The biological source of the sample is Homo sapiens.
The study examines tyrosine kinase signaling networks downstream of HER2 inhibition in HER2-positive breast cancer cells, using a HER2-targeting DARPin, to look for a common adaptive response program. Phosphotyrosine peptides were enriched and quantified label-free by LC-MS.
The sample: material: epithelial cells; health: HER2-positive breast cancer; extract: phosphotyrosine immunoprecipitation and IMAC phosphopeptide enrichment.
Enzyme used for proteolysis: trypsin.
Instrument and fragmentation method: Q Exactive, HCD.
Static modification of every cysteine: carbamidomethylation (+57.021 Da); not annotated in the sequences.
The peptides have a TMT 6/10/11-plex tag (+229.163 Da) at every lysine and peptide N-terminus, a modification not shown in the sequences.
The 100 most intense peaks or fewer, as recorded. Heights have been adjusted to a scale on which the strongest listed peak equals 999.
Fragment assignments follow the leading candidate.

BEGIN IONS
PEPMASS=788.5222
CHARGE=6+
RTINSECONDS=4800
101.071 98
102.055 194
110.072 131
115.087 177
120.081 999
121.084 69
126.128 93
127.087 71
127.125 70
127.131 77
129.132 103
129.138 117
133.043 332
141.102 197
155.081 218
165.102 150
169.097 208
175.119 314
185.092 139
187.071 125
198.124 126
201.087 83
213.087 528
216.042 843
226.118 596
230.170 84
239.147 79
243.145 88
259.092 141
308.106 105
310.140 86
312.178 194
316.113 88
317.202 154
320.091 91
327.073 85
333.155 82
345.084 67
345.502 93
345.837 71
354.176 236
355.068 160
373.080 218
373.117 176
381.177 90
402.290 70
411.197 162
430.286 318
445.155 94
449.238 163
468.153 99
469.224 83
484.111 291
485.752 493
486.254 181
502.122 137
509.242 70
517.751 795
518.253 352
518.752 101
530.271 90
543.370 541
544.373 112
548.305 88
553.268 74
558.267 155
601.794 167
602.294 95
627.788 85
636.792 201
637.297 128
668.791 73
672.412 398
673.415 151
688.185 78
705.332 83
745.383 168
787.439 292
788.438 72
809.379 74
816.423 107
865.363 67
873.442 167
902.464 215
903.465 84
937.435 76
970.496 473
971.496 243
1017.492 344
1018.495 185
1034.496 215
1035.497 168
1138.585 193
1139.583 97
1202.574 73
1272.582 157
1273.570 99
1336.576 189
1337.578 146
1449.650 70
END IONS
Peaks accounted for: 175.119 = y1 +R | 312.178 = y2 +H | 449.238 = y3 +H | 548.305 = y4 +V | 809.379 = y7 +GGM[Oxidation] | 937.435 = y9 +GA | 469.224 = y9++ | 1034.496 = y10 +P | 517.751 = y10++ | 345.502 = y10+++ | 553.268 = y11++ +A | 1202.574 = y12 +P | 601.794 = y12++ | 317.202 = b1 +S | 430.286 = b2 +L | 543.370 = b3 +L | 672.412 = b4 +E | 902.464 = b6 +DD | 1017.492 = b7 +D | 1336.576 = b10 +M[Oxidation]GD | 1449.650 = b11 +L | 745.383 = y7-CH4SO | 816.423 = y8-CH4SO | 873.442 = y9-CH4SO | 970.496 = y10-CH4SO | 485.752 = y10-CH4SO++ | 509.242 = y10-NH3++ | 1138.585 = y12-CH4SO | 1272.582 = b10-CH4SO | 402.290 = a2 | 226.118 = int. APG | 310.140 = int. PDP | 316.113 = int. DAE | 320.091 = int. DM[Oxidation]G | 333.155 = int. QGF | 354.176 = int. PQQ | 373.117 = int. CPD | 381.177 = int. PDPA | 411.197 = int. PQQG | 445.155 = int. DAEE | 484.111 = int. EEY[Phospho]-H2O | 502.122 = int. EEY[Phospho] | 558.267 = int. PQQGF | 705.332 = int. PQQGFF | 101.071 = Q immonium | 102.055 = E immonium | 110.072 = H immonium | 120.081 = F immonium | 133.043 = C(cam) immonium | 216.042 = Y(ph) immonium | 230.170 = tag ion | 126.128 = reporter ion | 127.125 = reporter ion | 127.131 = reporter ion | 129.132 = reporter ion | 129.138 = reporter ion | 121.084 = F immonium isotope | 345.837 = y10+++ isotope | 486.254 = y10-CH4SO++ isotope | 518.253 = y10++ isotope | 518.752 = y10++ 2nd isotope | 544.373 = b3 isotope | 602.294 = y12++ isotope | 673.415 = b4 isotope | 903.465 = b6 isotope | 971.496 = y10-CH4SO isotope | 1018.495 = b7 isotope | 1035.497 = y10 isotope | 1139.583 = y12-CH4SO isotope | 1337.578 = b10 isotope
Interpretation: SLLEDDDM[Oxidation]GDLVDAEEY[Phospho]LVPQQGFFCPDPAPGAGGM[Oxidation]VHHR [probable]
Mods: oxidation on M8, phosphorylation on Y17 and oxidation on M36; Molecular formula: C198[13C]4H303N51[15N]O71PS3; Matched intensity: 77%; Cleavages seen: 17 of 39; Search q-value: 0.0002; Protein match: Receptor tyrosine-protein kinase erbB-2 (ERBB2, P04626); Position in protein: 1007-1046; Precursor neutral mass: 4725.090 Da